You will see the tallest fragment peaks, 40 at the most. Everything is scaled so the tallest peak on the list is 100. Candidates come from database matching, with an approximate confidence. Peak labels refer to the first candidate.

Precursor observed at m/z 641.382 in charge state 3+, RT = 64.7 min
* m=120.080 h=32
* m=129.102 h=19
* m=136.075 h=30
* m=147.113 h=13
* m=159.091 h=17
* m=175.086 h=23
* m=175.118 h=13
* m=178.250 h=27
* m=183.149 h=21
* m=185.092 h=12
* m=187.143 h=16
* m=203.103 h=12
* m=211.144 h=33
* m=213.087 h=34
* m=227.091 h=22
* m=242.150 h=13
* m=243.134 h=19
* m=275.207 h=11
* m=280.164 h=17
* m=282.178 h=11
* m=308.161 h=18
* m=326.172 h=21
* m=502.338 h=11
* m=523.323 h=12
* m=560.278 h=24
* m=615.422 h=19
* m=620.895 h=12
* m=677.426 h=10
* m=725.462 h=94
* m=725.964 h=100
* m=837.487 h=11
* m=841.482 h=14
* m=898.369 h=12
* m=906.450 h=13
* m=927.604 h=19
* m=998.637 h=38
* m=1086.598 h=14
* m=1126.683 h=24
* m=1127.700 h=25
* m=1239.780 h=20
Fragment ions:
* 147.113 = y1 +K
* 275.207 = y2 +K
* 502.338 = y4 +QV
* 615.422 = y5 +L
* 927.604 = y8 +AQL
* 998.637 = y9 +A
* 1126.683 = y10 +Q
* 1239.780 = y11 +I
* 725.462 = y13++ +PL
* 129.102 = y1-H2O
* 213.087 = b2-H2O
* 326.172 = b3-H2O
* 203.103 = a2
* 523.323 = internal-PLIQA
* 725.964 = y13++ isotope
Possible sequences:
* ETLEPLIQAAQLLQVKK (confident)
Calculated monoisotopic mass: 1921.1248 Da
Backbone bonds with an ion: 9 of 16
Protein match: Unconventional myosin-Va (MYO5A, Q9Y4I1)
Residues: 1742-1758
Species: Homo sapiens
Residues whose order the peaks leave open: E1-E4, P5-L6, A10-L12, Q14-V15

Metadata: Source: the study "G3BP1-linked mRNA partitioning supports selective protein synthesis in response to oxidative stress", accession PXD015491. The sample under study is from Homo sapiens. Sample details: strain: PC-3; material: cells; extract: streptavidin pull-down of APEX-biotinylated proteins; silac mix: light empty-vector APEX control and heavy APEX-G3BP1. Proteolysis was carried out with trypsin. Precursors were fragmented using HCD; instrument: Orbitrap Fusion Lumos.